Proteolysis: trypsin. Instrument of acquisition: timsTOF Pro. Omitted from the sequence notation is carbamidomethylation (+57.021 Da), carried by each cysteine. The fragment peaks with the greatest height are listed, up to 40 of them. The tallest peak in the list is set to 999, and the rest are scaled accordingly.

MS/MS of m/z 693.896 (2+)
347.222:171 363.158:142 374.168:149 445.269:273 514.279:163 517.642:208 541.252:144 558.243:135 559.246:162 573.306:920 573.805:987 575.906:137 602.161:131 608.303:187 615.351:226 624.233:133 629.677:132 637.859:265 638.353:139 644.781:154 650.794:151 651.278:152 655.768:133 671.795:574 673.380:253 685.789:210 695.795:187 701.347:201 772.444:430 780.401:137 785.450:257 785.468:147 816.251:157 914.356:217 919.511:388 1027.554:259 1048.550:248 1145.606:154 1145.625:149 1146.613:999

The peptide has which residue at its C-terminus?
Lysine, K.

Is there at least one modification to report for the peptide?
Negative.

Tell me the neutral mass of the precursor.
Evaluating 2 × (m/z − 1.00728) gives 1385.777 Da.

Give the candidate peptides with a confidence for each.
LKPEFVDIINAK
Chance of being right: 99%

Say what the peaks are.
374.168 [PEF internal], 445.269 [y_4], 573.306 [y_10^2+], 573.805 [y_10^2+ iso1], 615.351 [b_5], 673.380 [y_6], 772.444 [y_7], 919.511 [y_8], 1048.550 [y_9], 1145.606 [y_10]

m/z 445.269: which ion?
It is y_4 at m/z 445.269: the last 4 residues (INAK), charge 1+.

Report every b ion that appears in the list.
b5.

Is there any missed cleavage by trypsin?
None present.

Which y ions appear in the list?
y4, y6, y7, y8, y9 and y10.